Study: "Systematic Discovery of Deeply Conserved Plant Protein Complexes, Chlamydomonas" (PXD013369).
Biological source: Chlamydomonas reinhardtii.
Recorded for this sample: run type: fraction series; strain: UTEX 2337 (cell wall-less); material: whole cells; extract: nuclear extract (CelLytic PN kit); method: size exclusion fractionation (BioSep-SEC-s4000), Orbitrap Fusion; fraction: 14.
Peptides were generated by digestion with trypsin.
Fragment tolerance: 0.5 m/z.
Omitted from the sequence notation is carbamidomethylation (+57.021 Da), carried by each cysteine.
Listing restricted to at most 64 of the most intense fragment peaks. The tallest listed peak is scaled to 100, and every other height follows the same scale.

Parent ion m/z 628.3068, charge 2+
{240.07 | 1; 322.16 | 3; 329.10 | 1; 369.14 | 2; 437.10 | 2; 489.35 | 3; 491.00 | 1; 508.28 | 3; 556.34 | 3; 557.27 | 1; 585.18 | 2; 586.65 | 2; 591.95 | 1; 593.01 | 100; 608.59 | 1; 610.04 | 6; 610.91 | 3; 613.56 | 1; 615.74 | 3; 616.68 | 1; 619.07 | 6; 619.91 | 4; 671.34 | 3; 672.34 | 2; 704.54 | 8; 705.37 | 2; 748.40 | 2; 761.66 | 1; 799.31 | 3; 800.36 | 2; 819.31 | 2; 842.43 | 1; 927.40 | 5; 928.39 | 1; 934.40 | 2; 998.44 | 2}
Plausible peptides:
- GSLAQQYADFR, very strong, 99%
Modified residues: none
Precursor mass error: -0.2 ppm
Intensity explained: 15%
Bond coverage: 6 of 10
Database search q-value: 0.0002
Protein: Non-specific serine/threonine protein kinase (CHLRE_02g088750v5, A0A2K3E138)
Protein's organism: Chlamydomonas reinhardtii
Neutral mass: 1254.599 Da
Stretches of unproven order: G1-S2, L3-A4, A8-D9, F10-R11
Labelled peaks: 322.16 (y2) | 508.28 (y4) | 671.34 (y5) | 799.31 (y6) | 927.40 (y7) | 556.34 (y9^2+) | 934.40 (b9) | 672.34 (y5 M+1) | 800.36 (y6 M+1) | 928.39 (y7 M+1)